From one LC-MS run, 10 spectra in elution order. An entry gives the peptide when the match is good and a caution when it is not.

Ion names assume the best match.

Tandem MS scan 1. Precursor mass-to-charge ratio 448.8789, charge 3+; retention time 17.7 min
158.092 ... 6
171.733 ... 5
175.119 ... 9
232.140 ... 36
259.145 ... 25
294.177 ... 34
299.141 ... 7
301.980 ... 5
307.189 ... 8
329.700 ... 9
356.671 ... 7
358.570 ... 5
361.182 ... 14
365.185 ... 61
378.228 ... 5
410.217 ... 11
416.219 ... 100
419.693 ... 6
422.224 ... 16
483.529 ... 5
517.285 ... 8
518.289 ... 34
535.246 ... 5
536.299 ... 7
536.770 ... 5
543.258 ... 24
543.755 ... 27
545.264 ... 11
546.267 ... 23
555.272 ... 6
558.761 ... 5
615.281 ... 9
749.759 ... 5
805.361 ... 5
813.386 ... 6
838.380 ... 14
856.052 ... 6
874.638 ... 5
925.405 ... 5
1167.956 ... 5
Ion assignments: 175.119 is y1 +R; 232.140 is y2 +G; 361.182 is y3 +E; 517.285 is y4 +R; 259.145 is y4²⁺; 365.185 is y6²⁺ +PD; 158.092 is y1-NH3; 615.281 is y5-NH3; 356.671 is y6-NH3²⁺; 518.289 is b3-H3PO4; 536.770 is b8-H3PO4²⁺; 416.219 is precursor-H3PO4³⁺
Candidate: (tmtpro)-SGS(ph)PDREGR (confidence 85%); or (tmtpro)-S(ph)GSPDREGR (confidence 15%)
Formula: C44[13C]7H87N16[15N]2O22P
Source protein: Rho guanine nucleotide exchange factor 37 (ARHGEF37, A1IGU5)
Protein positions: 13-21
Observed mass: 1343.615 Da

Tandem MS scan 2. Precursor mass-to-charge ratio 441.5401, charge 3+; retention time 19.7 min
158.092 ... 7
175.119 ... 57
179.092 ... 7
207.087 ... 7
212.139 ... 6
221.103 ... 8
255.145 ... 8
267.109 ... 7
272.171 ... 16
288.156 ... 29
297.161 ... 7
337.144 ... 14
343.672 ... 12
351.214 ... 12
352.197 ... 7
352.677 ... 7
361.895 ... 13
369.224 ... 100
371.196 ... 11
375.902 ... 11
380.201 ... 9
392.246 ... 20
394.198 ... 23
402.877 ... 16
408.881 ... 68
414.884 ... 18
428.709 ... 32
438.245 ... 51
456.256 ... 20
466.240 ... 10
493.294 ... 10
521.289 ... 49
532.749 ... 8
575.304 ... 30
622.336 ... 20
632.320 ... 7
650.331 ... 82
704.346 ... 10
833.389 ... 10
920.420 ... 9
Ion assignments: 175.119 is y1 +R; 272.171 is y2 +P; 369.224 is y3 +P; 337.144 is y5²⁺ +HS(ph); 392.246 is b1 +(tmtpro)-S; 521.289 is b2 +E; 650.331 is b3 +E; 394.198 is b4²⁺ +H; 158.092 is y1-NH3; 255.145 is y2-NH3; 351.214 is y3-H2O; 352.197 is y3-NH3; 438.245 is y4-H3PO4; 575.304 is y5-H3PO4; 288.156 is y5-H3PO4²⁺; 704.346 is y6-H3PO4; 352.677 is y6-H3PO4²⁺; 833.389 is y7-H3PO4; 632.320 is b3-H2O; 428.709 is b5-H3PO4²⁺; 493.294 is a2; 622.336 is a3; 408.881 is precursor-H3PO4³⁺; 267.109 is int(EH)
Candidate: (tmtpro)-SEEHS(ph)PPR (confidence 99%)
Formula: C46[13C]7H85N14[15N]2O21P
Source protein: RNA-binding protein 12B (RBM12B, Q8IXT5)
Protein positions: 250-257
Observed mass: 1321.598 Da

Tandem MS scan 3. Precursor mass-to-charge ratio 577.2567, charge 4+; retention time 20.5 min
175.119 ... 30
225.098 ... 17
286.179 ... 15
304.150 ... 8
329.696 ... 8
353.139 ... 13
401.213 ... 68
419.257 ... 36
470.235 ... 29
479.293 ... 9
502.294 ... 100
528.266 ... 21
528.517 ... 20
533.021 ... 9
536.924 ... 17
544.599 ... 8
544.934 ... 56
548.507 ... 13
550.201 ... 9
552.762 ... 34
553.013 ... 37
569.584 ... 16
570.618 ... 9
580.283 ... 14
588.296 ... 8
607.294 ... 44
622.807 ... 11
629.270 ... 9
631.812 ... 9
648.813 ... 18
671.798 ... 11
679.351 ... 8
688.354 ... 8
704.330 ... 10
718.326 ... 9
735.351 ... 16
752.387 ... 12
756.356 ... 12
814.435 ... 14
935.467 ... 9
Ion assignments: 175.119 is y1 +R; 401.213 is y3 +PE; 353.139 is y5²⁺ +HS(ph); 629.270 is y10²⁺; 569.584 is y14³⁺; 419.257 is b1 +(tmtpro)-N; 470.235 is y4-H3PO4; 550.201 is y4-H2O; 607.294 is y5-H3PO4; 304.150 is y5-H3PO4²⁺; 735.351 is y6-H3PO4; 935.467 is y8-H3PO4; 580.283 is y10-H3PO4²⁺; 648.813 is y11-H3PO4²⁺; 756.356 is y13-H3PO4²⁺; 502.294 is b2-H3PO4; 814.435 is b5-H3PO4; 588.296 is b8-H3PO4²⁺; 631.812 is b9-H3PO4²⁺; 671.798 is b9-H2O²⁺; 688.354 is b10-H3PO4²⁺; 752.387 is b11-H3PO4²⁺; 552.762 is precursor-H3PO4⁴⁺; 225.098 is int(HS); 553.013 is precursor-H3PO4⁴⁺ M+1
Candidate: (tmtpro)-NT(ph)PSQHSHSIQHS(ph)PER (confidence 98%)
Formula: C83[13C]7H143N29[15N]2O36P2
Source protein: Bcl-2-associated transcription factor 1 (BCLAF1, Q9NYF8)
Protein positions: 256-271
Observed mass: 2304.998 Da

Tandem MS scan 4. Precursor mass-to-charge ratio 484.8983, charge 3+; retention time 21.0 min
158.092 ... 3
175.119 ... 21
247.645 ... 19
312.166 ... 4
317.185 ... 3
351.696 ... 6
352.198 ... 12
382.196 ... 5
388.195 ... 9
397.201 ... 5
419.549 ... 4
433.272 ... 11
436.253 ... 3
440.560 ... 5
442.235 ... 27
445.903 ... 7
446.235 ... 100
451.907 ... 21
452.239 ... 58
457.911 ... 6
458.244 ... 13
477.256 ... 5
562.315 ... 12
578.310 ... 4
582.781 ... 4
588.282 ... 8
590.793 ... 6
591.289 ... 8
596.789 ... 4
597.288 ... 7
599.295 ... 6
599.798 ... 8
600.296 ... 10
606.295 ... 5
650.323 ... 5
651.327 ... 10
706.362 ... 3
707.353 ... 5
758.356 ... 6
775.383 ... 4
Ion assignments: 175.119 is y1 +R; 247.645 is y3²⁺ +YR; 312.166 is y4²⁺ +E; 433.272 is b1 +(tmtpro)-Q; 562.315 is b2 +E; 158.092 is y1-NH3; 477.256 is y3-NH3; 606.295 is y4-NH3; 706.362 is y5-H2O; 397.201 is y6-H3PO4²⁺; 590.793 is b7-H3PO4²⁺; 452.239 is precursor-H3PO4³⁺; 591.289 is b7-H3PO4²⁺ M+1
Candidate: (tmtpro)-QES(ph)TEYRR (confidence 80%); or (tmtpro)-QEST(ph)EYRR (confidence 20%)
Source protein: Vimentin (VIM, P08670)
Protein positions: 314-321
Observed mass: 1451.673 Da

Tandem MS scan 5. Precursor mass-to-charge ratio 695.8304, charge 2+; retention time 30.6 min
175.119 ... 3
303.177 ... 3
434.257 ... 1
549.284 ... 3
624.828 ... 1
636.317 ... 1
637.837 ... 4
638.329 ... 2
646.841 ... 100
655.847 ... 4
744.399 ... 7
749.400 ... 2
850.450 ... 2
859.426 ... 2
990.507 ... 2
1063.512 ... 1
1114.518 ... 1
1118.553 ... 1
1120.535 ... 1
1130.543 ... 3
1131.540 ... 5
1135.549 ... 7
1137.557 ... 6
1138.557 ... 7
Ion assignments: 175.119 is y1 +R; 303.177 is y2 +Q; 434.257 is b1 +(tmtpro)-E; 549.284 is b2 +D; 636.317 is b3 +S; 749.400 is b4 +L; 850.450 is b5 +T; 744.399 is y7-H3PO4; 859.426 is y8-H3PO4; 990.507 is b7-H3PO4; 646.841 is precursor-H3PO4²⁺
Candidate: (tmtpro)-EDSLTAS(ph)QR (confidence 95%)
Formula: C47[13C]7H93N14[15N]2O24P
Source protein: Small EDRK-rich factor 1 (SERF1A, O75920)
Protein positions: 28-36
Observed mass: 1389.646 Da

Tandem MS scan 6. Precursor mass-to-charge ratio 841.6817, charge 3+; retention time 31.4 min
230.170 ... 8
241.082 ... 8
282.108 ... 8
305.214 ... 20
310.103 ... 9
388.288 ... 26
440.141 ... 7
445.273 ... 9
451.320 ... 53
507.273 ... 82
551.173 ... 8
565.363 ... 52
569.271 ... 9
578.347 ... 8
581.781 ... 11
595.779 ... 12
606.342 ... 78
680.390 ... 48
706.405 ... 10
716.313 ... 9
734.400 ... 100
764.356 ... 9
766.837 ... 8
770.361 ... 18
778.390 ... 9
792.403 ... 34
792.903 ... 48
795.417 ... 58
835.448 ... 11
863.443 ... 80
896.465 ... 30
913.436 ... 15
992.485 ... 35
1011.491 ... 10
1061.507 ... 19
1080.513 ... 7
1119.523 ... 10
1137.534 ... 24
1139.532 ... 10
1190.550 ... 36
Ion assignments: 451.320 is y1 +K(tmtpro); 565.363 is y2 +N; 680.390 is y3 +D; 795.417 is y4 +D; 896.465 is y5 +T; 1011.491 is y6 +D; 507.273 is b2 +(tmtpro)-SD; 606.342 is b3 +V; 734.400 is b4 +Q; 863.443 is b5 +E; 992.485 is b6 +E; 778.390 is y4-NH3; 1080.513 is y7-H3PO4; 1137.534 is y8-H3PO4; 569.271 is y8-H3PO4²⁺; 1061.507 is b7-H3PO4; 1190.550 is b8-H3PO4; 578.347 is a3; 706.405 is a4; 835.448 is a5; 305.214 is intact tag
Candidate: (tmtpro)-SDVQEES(ph)EGS(ph)DTDDNK(tmtpro) (confidence 99%)
Formula: C82[13C]14H155N21[15N]4O49P2
Source protein: Tyrosine-protein kinase BAZ1B (BAZ1B, Q9UIG0)
Protein positions: 699-714
Observed mass: 2522.023 Da

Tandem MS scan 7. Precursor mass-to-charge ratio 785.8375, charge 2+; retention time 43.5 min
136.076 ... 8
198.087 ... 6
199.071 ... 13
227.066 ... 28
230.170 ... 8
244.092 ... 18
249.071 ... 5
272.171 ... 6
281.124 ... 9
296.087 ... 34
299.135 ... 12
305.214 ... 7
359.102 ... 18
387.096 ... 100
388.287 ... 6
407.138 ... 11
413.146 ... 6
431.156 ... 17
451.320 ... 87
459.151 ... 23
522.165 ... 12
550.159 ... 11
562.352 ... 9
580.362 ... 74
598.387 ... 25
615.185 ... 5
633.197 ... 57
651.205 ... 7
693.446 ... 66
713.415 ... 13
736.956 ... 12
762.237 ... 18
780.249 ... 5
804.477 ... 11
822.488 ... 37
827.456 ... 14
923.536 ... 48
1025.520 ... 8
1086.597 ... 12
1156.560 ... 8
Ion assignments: 451.320 is y1 +K(tmtpro); 580.362 is y2 +E; 693.446 is y3 +L; 822.488 is y4 +E; 923.536 is y5 +T; 1086.597 is y6 +Y; 562.352 is y2-H2O; 804.477 is y4-H2O; 227.066 is b2-H3PO4; 387.096 is b3-H3PO4; 550.159 is b4-H3PO4; 651.205 is b5-H3PO4; 780.249 is b6-H3PO4; 136.076 is imm. Y; 305.214 is intact tag
Candidate: (ac)-S(ph)DC(cam)YTELEK(tmtpro) (confidence 99%)
Formula: C57[13C]7H101N12[15N]2O27PS
Source protein: Protein S100-A16 (S100A16, Q96FQ6)
Protein positions: 2-10
Observed mass: 1569.660 Da

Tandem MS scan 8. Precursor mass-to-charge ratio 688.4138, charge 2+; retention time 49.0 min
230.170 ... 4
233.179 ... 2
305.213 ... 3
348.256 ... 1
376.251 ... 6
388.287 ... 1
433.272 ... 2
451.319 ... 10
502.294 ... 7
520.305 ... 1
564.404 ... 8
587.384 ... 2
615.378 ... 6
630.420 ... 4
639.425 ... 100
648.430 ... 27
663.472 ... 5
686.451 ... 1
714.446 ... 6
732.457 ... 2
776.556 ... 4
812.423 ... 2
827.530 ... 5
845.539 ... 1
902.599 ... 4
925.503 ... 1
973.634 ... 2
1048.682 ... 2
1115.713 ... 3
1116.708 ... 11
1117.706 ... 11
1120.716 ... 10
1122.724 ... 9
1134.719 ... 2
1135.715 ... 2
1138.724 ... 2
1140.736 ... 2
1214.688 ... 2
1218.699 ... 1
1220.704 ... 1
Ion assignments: 451.319 is y1 +K(tmtpro); 564.404 is y2 +L; 663.472 is y3 +V; 776.556 is y4 +I; 376.251 is b1 +(tmtpro)-A; 433.272 is b2 +G; 812.423 is b5 +S(ph)IV; 925.503 is b6 +L; 902.599 is y6-H3PO4; 502.294 is b3-H3PO4; 615.378 is b4-H3PO4; 714.446 is b5-H3PO4; 827.530 is b6-H3PO4; 348.256 is a1; 639.425 is precursor-H3PO4²⁺; 305.213 is intact tag
Candidate: (tmtpro)-AGS(ph)IVLK(tmtpro) (confidence 99%)
Formula: C47[13C]14H109N10[15N]4O18P
Source protein: Actin-related protein 2/3 complex subunit 5 (ARPC5, O15511)
Protein positions: 75-81
Observed mass: 1374.813 Da

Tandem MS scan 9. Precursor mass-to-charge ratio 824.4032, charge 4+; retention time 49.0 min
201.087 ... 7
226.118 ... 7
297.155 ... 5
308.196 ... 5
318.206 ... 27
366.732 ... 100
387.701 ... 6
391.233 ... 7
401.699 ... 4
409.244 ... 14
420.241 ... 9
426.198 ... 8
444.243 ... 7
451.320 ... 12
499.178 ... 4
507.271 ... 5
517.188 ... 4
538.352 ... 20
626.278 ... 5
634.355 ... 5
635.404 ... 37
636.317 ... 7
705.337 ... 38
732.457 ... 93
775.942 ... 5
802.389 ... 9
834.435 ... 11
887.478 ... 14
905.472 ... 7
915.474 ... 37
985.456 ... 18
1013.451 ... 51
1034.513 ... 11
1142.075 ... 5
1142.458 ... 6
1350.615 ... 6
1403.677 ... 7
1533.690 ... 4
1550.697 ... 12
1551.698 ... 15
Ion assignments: 451.320 is y1 +K(tmtpro); 538.352 is y2 +S; 635.404 is y3 +P; 318.206 is y3²⁺; 732.457 is y4 +P; 366.732 is y4²⁺; 420.241 is b1 +(tmtpro)-D; 507.271 is b2 +S; 636.317 is b3 +E; 1013.451 is b6 +S(ph)PL; 705.337 is b4-H3PO4; 802.389 is b5-H3PO4; 915.474 is b6-H3PO4; 1403.677 is b10-H2O; 985.456 is a6; 201.087 is int(AE); 226.118 is int(PQ); 297.155 is int(PQA); 308.196 is int(PLP); 409.244 is int(PPLT); 426.198 is int(PQAE); 626.278 is int(PQAEAE); 634.355 is int(PPLTPQ)
Candidate: (tmtpro)-DSES(ph)PLPPLTPQAEAEGGSDAEPPSK(tmtpro) (confidence 90%)
Formula: C126[13C]14H223N30[15N]4O54P
Source protein: Beta-taxilin (TXLNB, Q8N3L3)
Protein positions: 551-576
Observed mass: 3293.584 Da

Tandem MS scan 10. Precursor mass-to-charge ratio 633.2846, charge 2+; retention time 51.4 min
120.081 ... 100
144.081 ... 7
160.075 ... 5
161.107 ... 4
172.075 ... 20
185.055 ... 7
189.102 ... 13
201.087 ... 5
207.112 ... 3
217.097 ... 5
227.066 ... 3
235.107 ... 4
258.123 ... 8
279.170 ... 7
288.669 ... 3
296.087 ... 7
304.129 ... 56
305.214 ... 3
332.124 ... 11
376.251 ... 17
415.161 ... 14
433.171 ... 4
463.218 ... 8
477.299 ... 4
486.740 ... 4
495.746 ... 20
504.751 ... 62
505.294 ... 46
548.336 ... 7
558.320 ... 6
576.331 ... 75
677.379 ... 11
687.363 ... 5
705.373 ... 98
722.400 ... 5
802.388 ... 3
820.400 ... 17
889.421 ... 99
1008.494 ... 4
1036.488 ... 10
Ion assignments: 279.170 is y2 +FL; 376.251 is b1 +(tmtpro)-A; 505.294 is b2 +E; 576.331 is b3 +A; 705.373 is b4 +E; 820.400 is b5 +D; 463.218 is y4-H3PO4; 558.320 is b3-H2O; 687.363 is b4-H2O; 802.388 is b5-H2O; 889.421 is b6-H3PO4; 1036.488 is b7-H3PO4; 477.299 is a2; 548.336 is a3; 677.379 is a4; 201.087 is int(EA); 120.081 is imm. F; 305.214 is intact tag
Candidate: (tmtpro)-AEAEDS(ph)FL (confidence 99%)
Formula: C46[13C]7H82N9[15N]2O22P
Source protein: Platelet-derived growth factor receptor beta (PDGFRB, P09619)
Protein positions: 1099-1106
Observed mass: 1264.555 Da

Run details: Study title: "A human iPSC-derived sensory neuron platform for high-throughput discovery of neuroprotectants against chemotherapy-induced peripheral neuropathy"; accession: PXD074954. Sample origin: Homo sapiens. Sample conditions: run type: fraction series; extract: Fe-NTA phosphopeptide enrichment; fraction: 17. Proteins were digested with trypsin. Data were collected with HCD fragmentation on Orbitrap Ascend.